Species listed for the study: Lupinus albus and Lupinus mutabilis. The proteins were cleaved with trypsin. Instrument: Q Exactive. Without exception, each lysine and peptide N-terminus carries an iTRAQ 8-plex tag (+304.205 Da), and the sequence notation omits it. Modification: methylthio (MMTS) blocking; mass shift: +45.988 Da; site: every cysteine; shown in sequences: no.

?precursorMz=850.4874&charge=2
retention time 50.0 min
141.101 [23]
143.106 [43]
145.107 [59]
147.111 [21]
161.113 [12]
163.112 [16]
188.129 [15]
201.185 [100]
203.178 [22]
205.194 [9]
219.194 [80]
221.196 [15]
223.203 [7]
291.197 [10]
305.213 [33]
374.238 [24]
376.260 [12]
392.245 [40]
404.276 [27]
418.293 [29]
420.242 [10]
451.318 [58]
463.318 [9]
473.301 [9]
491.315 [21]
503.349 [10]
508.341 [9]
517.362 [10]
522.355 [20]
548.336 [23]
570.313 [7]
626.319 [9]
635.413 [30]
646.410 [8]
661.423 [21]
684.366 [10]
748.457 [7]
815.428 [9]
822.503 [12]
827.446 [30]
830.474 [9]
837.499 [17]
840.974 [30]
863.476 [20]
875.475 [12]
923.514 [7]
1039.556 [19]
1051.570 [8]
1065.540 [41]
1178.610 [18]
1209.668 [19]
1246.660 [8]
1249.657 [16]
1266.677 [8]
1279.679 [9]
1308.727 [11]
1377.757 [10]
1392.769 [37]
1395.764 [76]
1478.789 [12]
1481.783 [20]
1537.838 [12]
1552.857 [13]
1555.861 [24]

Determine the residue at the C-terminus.
That is lysine (K).

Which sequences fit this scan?
SVGISDSDIAK
Estimated confidence: high, 99%

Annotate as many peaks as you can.
- tag ion, 305.21
- b1+, 392.25
- y1+, 451.32
- a2+, 463.32
- b2-H2O+, 473.30
- b2+, 491.32
- y2+, 522.36
- b3+, 548.34
- b4+, 661.42
- b5+, 748.46
- y5+, 837.50
- b6+, 863.48
- y7+, 1039.56
- b8+, 1065.54
- b9+, 1178.61
- y9+, 1209.67
- b10+, 1249.66
- y10+, 1308.73

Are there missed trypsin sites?
Missed cleavages: none.

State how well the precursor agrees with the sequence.
Against the calculated m/z of 850.4879, the error is -0.6 ppm.